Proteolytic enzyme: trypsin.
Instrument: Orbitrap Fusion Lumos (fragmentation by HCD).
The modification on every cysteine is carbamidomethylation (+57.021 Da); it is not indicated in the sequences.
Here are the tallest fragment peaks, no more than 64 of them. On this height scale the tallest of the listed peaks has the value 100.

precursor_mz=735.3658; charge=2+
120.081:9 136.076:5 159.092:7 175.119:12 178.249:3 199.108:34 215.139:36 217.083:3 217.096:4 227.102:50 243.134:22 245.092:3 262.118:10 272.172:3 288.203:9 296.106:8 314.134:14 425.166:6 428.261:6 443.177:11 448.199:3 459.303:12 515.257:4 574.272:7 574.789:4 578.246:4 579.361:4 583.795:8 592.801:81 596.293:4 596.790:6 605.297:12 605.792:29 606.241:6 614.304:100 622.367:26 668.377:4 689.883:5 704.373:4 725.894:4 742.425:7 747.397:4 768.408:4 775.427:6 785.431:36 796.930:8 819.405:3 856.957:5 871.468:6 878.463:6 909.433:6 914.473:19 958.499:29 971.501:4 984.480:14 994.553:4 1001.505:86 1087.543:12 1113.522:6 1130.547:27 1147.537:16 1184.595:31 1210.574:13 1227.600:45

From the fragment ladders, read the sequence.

From precursor m/z 735.3658 and charge 2+, the neutral mass comes to 1468.717 Da.

y ions, from the C-terminus, starting at water plus a proton (19.018):
y1 175.119: +156.101 = R
y2 288.203: +113.084 = L/I
y3 459.303: +171.100 = K(+43.01)
y4 622.367: +163.064 = Y
y5 785.431: +163.064 = Y
y6 914.473: +129.042 = E
y7 1001.505: +87.032 = S
y8 1130.547: +129.042 = E
y9 1227.600: +97.053 = P
The last y ion falls 242.12 short of MH+, which corresponds to a mass that would fit E + L/I, or K + N

Result: [242.12]PESEYYK[Carbamyl]LR, incomplete where a mass is shown. Read L as L or I.

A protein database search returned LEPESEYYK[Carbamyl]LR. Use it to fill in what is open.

- LE: calculated 242.127, observed 242.12
Calculated mass 1468.720 Da; observed 1468.717 Da.

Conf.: 90%
Peak annotations: 136.08: imm(Y); 175.12: y1; 199.11: internal EP-CO; 215.14: a2; 217.08: internal ES; 227.10: internal EP; 243.13: b2; 288.20: y2; 314.13: internal PES; 443.18: internal EPES; 459.30: y3; 605.30: y9-H2O^2+; 605.79: y9-NH3^2+; 606.24: internal PESEY; 614.30: y9^2+; 622.37: y4; 768.41: y5-NH3; 785.43: y5; 914.47: y6; 984.48: y7-NH3; 1001.51: y7; 1113.52: y8-NH3; 1130.55: y8; 1210.57: y9-NH3; 1227.60: y9